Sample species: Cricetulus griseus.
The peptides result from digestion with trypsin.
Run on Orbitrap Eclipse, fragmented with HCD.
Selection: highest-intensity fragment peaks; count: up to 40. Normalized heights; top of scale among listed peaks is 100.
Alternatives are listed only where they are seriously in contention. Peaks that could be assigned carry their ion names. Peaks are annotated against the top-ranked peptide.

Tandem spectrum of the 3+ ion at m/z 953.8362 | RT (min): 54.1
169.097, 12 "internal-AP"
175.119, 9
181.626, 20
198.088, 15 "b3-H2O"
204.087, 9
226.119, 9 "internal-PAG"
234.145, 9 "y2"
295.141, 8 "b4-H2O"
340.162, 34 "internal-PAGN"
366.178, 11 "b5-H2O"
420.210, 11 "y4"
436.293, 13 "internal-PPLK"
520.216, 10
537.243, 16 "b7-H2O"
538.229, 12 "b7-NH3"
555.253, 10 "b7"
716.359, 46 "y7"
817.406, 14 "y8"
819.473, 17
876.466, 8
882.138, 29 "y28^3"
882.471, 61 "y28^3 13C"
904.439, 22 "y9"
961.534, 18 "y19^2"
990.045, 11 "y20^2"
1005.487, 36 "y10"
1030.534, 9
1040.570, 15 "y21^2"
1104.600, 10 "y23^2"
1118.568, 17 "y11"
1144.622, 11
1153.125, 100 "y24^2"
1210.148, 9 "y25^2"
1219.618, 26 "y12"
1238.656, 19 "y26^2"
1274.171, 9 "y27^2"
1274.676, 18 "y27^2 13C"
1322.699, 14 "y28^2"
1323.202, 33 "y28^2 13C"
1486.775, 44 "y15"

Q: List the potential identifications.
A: GSAPAGNPGATGPPLKPAVTLTSTPAQGESK
Reliability: almost certain, 99%